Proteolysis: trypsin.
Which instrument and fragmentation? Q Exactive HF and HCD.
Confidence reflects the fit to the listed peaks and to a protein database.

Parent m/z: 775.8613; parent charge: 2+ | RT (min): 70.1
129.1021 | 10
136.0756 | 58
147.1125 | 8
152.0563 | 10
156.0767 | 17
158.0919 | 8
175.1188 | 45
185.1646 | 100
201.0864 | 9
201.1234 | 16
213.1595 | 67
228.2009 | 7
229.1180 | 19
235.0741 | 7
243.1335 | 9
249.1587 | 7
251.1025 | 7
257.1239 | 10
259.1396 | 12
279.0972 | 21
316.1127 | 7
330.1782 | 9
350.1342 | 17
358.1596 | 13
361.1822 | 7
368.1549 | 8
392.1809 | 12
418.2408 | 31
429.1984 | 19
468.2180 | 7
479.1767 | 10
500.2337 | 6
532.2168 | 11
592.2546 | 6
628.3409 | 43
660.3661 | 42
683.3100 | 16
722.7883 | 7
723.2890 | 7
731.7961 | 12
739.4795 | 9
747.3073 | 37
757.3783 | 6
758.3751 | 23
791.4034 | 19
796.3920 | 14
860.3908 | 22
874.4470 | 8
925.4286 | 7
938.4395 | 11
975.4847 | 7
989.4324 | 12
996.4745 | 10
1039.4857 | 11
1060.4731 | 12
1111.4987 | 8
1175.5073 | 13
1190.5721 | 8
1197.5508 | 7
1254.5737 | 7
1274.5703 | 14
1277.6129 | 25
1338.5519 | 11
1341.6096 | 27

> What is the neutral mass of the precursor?
Using (m/z − 1.00728) × 2, the mass is 1549.708 Da.

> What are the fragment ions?
immonium Y 136.08, y(1) 156.08, a(2) 185.16, b(2) 213.16, y(2) 257.12, DAE internal 316.11, YDA internal 350.13, y(3)-NH3 368.15, LYD internal 392.18, DAEL internal 429.20, y(4)-CH4SO 468.22, YDAE internal 479.18, y(4) 532.22, y(6)-CH4SO 683.31, y(6) 747.31, y(7)-CH4SO 796.39, y(7) 860.39, y(8) 989.43, y(9)-CH4SO 996.47, y(9) 1060.47, y(10)-CH4SO 1111.50, y(10) 1175.51, y(11)-CH4SO 1274.57, y(11) 1338.55

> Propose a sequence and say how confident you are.
* VLYDAELSQM(+15.99)QTH, secure, 99%

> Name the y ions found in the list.
y1, y2, y4, y6, y7, y8, y9, y10 and y11.

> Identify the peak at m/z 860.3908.
m/z 860.3908 is due to y(7), that is, the last 7 residues (LSQMQTH), charge 1+.

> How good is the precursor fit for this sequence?
By calculation the m/z is 775.8614, which means an error of -0.1 ppm.

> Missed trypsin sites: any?
None.